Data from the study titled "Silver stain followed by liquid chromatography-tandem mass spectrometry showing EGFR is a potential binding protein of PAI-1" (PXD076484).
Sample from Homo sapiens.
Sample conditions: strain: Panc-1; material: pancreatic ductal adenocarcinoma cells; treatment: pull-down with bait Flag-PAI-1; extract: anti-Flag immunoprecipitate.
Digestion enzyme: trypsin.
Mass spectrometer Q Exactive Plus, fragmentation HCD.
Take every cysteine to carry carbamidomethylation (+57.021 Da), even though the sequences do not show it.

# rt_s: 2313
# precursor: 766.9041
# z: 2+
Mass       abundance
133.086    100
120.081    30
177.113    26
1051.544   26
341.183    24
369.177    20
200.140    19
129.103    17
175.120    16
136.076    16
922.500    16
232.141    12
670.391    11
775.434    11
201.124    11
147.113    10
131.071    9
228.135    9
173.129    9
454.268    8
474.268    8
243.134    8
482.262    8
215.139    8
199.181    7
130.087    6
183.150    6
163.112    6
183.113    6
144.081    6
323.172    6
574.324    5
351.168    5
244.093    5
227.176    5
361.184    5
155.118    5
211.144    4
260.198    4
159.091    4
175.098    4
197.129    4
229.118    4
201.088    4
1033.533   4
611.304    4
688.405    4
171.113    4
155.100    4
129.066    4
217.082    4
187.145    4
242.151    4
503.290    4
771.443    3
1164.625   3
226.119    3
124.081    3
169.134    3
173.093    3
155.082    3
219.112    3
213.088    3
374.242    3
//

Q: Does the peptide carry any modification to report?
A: Yes. Mods: cyclisation to pyroglutamate on the N-terminus.

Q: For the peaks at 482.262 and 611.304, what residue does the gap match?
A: Gap of 129.042 observed, consistent with residue mass 129.043 for glutamate (E).

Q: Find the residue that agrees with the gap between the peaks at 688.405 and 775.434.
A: Here the gap is 87.029, a match for serine (S) with its residue mass of 87.032.

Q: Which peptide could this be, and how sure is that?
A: [Gln->pyro-Glu]-QGSLIEFSTILEGR
Posterior probability: 99%
Alternatives: none

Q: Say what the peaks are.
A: 120.081 -> imm F | 175.120 -> y1 | 232.141 -> y2 | 341.183 -> a4 | 351.168 -> b4-H2O | 361.184 -> y3 | 369.177 -> b4 | 454.268 -> a5 | 474.268 -> y4 | 482.262 -> b5 | 503.290 -> internal LIEF | 611.304 -> b6 | 670.391 -> y6-H2O | 688.405 -> y6 | 775.434 -> y7 | 922.500 -> y8 | 1033.533 -> y9-H2O | 1051.544 -> y9 | 1164.625 -> y10